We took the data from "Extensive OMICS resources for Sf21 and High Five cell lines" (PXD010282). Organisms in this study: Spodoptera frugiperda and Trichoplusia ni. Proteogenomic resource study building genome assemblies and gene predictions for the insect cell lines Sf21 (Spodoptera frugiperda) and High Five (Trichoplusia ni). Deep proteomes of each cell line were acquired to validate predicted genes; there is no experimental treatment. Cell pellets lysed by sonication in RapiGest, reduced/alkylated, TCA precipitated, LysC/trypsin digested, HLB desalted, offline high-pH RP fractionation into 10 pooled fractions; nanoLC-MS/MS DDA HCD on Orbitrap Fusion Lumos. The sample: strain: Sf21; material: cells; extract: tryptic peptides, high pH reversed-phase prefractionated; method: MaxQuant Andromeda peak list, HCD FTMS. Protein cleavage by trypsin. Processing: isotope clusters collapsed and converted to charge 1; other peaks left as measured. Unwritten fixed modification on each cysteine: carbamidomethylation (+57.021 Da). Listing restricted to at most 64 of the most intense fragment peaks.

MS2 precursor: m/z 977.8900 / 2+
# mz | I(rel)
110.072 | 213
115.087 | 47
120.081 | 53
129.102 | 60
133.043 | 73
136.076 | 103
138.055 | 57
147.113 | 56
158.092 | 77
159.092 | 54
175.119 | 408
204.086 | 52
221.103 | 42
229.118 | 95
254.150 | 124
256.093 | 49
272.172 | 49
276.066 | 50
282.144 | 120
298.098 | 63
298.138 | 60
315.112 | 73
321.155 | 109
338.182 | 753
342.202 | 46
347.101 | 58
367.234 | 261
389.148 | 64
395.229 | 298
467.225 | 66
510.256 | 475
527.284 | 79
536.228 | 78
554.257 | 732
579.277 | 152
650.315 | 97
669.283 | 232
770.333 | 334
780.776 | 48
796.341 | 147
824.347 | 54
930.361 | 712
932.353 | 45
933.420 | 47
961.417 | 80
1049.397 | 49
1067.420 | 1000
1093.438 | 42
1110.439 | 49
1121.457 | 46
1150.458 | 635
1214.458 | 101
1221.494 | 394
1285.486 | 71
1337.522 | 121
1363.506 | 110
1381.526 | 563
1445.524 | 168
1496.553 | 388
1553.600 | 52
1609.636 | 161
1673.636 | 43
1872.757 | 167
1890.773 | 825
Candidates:
- (-17.03)-QGILDCAM(+15.99)HCTDSEYR, 99%
Calculated mass: 1953.7655 Da; Explained intensity: 78%; Bond coverage: 13 of 15; Organism: Spodoptera frugiperda; Observed mass: 1953.765 Da; Order not shown by the fragments: Q1-I3
Matched peaks: {"175.119": "y1", "338.182": "y2", "467.225": "y3", "554.257": "y4", "669.283": "y5", "770.333": "y6", "930.361": "y7", "1067.420": "y8", "1214.458": "y9", "1285.486": "y10", "1445.524": "y11", "780.776": "y12^2", "1673.636": "y13", "282.144": "b3", "395.229": "b4", "510.256": "b5", "158.092": "y1-NH3", "321.155": "y2-NH3", "1150.458": "y9-CH4SO", "1221.494": "y10-CH4SO", "1381.526": "y11-CH4SO", "1496.553": "y12-CH4SO", "1609.636": "y13-CH4SO", "961.417": "b9-CH4SO", "1121.457": "b10-CH4SO", "1337.522": "b12-CH4SO", "1553.600": "b14-CH4SO", "254.150": "a3", "367.234": "a4", "229.118": "int LD", "276.066": "int DC", "298.098": "int HC", "342.202": "int ILD", "347.101": "int DCA", "389.148": "int LDC", "110.072": "imm(H)", "133.043": "imm(C(cam))", "136.076": "imm(Y)"}